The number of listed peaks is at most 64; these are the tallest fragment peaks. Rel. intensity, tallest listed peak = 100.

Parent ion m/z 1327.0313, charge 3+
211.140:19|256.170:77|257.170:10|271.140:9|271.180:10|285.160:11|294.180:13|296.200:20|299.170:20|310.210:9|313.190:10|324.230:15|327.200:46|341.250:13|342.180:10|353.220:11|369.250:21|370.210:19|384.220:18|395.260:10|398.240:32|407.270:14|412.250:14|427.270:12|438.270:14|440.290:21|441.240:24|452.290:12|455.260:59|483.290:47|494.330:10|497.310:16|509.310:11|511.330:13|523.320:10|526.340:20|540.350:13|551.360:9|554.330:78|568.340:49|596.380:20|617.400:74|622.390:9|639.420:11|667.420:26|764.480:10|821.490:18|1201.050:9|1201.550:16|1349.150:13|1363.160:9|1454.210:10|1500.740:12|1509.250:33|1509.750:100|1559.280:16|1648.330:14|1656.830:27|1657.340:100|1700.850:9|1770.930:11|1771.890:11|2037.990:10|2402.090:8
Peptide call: AIAIAAGVPVVPGTNSPINSLHEAHEFSNTYGFPIIFK - probable, 90%
Calculated mass: 3978.0680 Da; Mass error: +1.0 ppm; Matched intensity: 51%; Cleavages seen: 12 of 37; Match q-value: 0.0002; Taxon: Rattus norvegicus
Peak labels: y2 294.180 | y3 407.270 | y5 617.400 | y7 821.490 | y27²⁺ 1509.250 | y30²⁺ 1656.830 | b3 256.170 | b4 369.250 | b5 440.290 | b6 511.330 | b7 568.340 | b8 667.420 | b9 764.480 | y27-NH3²⁺ 1500.740 | y30-NH3²⁺ 1648.330 | a7 540.350 | a8 639.420 | internal VPV 296.200 | internal AAGV 299.170 | internal IAAG 313.190 | internal PII 324.230 | internal GVPV 353.220 | y27²⁺ iso1 1509.750 | y30²⁺ iso1 1657.340

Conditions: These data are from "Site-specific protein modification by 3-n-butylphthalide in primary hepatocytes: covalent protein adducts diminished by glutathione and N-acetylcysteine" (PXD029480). The sample was obtained from Rattus norvegicus. The digestion used trypsin. Which instrument? Q Exactive HF-X.